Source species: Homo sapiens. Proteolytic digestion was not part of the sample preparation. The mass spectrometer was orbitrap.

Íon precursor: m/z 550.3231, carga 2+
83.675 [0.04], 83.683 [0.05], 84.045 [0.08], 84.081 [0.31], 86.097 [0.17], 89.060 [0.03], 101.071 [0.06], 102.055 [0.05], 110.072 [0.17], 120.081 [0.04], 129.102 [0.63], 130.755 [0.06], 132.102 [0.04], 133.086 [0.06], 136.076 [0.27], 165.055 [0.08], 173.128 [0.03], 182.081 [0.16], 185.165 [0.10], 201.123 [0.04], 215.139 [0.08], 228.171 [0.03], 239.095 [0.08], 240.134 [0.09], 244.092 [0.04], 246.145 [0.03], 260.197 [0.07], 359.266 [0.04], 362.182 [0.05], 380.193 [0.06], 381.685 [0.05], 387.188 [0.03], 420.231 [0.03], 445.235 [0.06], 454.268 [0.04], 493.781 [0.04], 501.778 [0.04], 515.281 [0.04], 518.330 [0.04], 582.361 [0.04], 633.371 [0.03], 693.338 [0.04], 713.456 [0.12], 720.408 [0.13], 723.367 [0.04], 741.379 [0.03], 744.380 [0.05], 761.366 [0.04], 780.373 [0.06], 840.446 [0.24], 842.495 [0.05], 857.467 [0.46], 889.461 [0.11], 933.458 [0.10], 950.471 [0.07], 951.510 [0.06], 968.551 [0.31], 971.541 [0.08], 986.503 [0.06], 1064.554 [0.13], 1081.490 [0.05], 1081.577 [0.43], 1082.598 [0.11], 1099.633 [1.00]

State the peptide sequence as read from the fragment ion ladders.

Precursor m/z = 550.3231, charge = 2+, neutral mass = 1098.632 Da.

Take water plus a proton (19.018) as the start and read the y series from the C-terminus:
y1 132.102: +113.084 = L/I
y2 260.197: +128.095 = K
y3 359.266: +99.069 = V
y? 713.456: +354.190 = an unresolved gap
y? 842.495: +129.039 = E
y? 971.541: +129.046 = E
The whole peptide (MH+) lies 128.10 above the last y ion, matching K

We read the b series from the N-terminus, starting from a proton (1.007):
b? 387.188: +386.181 = an unresolved gap
b? 741.379: +354.191 = an unresolved gap
b? 840.446: +99.067 = V
b? 968.551: +128.105 = K
Delta mass, final b ion to full peptide (MH+ minus water): 113.08 = L/I

Result: KEE<gap 354.191>VKL, incomplete where a mass is shown. L = Leu or Ile.

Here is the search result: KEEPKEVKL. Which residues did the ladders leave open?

Gap 354.191 -> PKE (354.190)
Whole peptide: calculated 1098.628 Da, measured 1098.632.

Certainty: 98%
Assigned peaks: Imm-E-H2O at 84.045, Imm-K-NH3 at 84.081, Imm-L/I at 86.097, Imm-E at 102.055, y1 at 132.102, b2-H2O at 240.134, y2 at 260.197, y3 at 359.266, b3 at 387.188, y6 at 713.456, b6-H2O at 723.367, b6 at 741.379, b7 at 840.446, y7 at 842.495, b8-NH3 at 951.510, b8 at 968.551, y8 at 971.541, prec at 1099.633